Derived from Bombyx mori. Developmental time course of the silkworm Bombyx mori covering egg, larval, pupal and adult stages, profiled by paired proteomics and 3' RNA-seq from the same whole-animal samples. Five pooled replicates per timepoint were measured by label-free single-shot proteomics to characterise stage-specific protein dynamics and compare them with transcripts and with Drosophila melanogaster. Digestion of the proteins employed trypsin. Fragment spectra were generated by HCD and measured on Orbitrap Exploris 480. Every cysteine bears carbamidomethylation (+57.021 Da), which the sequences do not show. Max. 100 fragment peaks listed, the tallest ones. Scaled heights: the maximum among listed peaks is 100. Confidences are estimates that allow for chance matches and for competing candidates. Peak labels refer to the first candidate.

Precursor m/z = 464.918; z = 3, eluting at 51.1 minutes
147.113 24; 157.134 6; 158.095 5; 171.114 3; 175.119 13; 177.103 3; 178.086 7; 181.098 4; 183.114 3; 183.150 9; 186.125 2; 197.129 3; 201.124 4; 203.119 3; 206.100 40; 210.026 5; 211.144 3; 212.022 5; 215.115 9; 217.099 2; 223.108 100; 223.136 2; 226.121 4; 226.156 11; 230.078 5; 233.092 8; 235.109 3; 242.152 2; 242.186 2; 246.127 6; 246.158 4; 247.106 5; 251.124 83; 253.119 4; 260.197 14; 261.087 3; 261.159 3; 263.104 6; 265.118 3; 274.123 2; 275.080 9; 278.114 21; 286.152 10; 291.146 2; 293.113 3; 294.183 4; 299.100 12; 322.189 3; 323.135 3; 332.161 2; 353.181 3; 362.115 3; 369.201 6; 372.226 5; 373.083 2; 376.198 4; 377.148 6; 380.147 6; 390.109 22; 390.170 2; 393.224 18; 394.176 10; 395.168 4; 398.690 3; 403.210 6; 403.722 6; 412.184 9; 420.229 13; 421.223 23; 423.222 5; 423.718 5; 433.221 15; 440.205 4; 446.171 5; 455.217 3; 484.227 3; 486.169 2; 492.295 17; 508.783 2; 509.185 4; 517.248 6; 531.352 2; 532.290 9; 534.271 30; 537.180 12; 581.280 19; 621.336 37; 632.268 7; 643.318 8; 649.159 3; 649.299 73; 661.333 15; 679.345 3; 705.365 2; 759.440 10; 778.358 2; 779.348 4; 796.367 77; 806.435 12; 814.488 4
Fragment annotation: y1 (175.119), y3 (369.201), y4 (484.227), y5 (581.280), y5(2+) (291.146), y7 (806.435), y7(2+) (403.722), y9(2+) (508.783), b2 (278.114), y1-NH3 (158.095), b2-NH3 (261.087), b10-H2O(2+) (532.290)
Suggested sequence: YNVPLPKPN(deam)GHR
Reliability: low, 60%
Not ruled out: nothing close